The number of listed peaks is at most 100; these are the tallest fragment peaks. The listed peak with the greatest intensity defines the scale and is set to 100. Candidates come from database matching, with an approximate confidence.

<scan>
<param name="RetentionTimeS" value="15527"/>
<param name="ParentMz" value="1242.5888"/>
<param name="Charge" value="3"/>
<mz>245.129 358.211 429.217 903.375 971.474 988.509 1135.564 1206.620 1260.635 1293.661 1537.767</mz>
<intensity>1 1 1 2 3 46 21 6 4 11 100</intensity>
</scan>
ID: EASSPGTSPQASSSGASASPSPFLPFSAFPSSSVADAVR, 0.60
Neutral mass: 3724.745 Da
Annotation: 1537.767 [y15] | 988.509 [y10] | 1135.564 [y11] | 1293.661 [y13] | 1206.620 [y12] | 971.474 [y10-NH3] | 245.129 [PF internal] | 429.217 [PSPF internal] | 358.211 [PFL internal]

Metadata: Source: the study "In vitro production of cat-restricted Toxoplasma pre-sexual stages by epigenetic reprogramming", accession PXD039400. Organisms in this study: Homo sapiens and Toxoplasma gondii RH. The sample: strain: RH AP2XII-1 mAID / AP2XI-2 mAID; material: infected human foreskin fibroblast cells; genotype: AP2XII-1 and AP2XI-2 conditional double knockdown (auxin-inducible degron); treatment: indole-3-acetic acid (AP2 depletion); time: 48 h; medium: DMEM with 10% fetal bovine serum. Digestion of the proteins employed trypsin. Note that the instrument was Q Exactive HF.